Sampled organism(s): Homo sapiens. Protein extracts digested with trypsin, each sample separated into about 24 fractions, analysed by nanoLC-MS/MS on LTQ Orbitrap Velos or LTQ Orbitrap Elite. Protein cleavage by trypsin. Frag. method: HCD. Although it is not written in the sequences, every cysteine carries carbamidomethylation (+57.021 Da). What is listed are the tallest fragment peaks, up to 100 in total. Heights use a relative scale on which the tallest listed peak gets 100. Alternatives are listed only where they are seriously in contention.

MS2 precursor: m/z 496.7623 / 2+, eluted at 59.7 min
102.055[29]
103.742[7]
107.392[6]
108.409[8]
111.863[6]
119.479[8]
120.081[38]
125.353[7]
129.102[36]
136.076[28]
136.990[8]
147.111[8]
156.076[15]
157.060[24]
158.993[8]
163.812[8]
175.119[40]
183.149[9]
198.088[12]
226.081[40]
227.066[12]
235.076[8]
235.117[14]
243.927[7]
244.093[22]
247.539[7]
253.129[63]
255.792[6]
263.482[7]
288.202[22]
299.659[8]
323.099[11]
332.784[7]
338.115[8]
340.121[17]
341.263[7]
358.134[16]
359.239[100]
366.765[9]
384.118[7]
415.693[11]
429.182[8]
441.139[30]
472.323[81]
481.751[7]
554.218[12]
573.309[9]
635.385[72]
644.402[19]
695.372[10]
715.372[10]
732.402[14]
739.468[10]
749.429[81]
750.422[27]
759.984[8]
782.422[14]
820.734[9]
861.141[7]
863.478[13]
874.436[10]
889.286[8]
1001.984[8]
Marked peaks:
a1: 102.055
immonium Y: 136.076
y1: 175.119
b2-H2O: 226.081
b2-NH3: 227.066
b2: 244.093
y2: 288.202
b3-H2O: 340.121
b3: 358.134
y3: 359.239
y4: 472.323
y5: 635.385
y6-NH3: 732.402
y6: 749.429
y7: 863.478
Best candidate: [Acetyl]-SNNYLALR
Probability: 0.99
PTMs: acetylation on the N-terminus
Formula: C43H69N13O14
Calculated monoisotopic mass: 991.5087 Da
Mass error: +1.4 ppm
Bond coverage: 7 of 7
Source protein: Thrombospondin type-1 domain-containing protein 4 (THSD4, Q6ZMP0)
Protein positions: 448-455
Protein's organism: Homo sapiens
Stretches of unproven order: none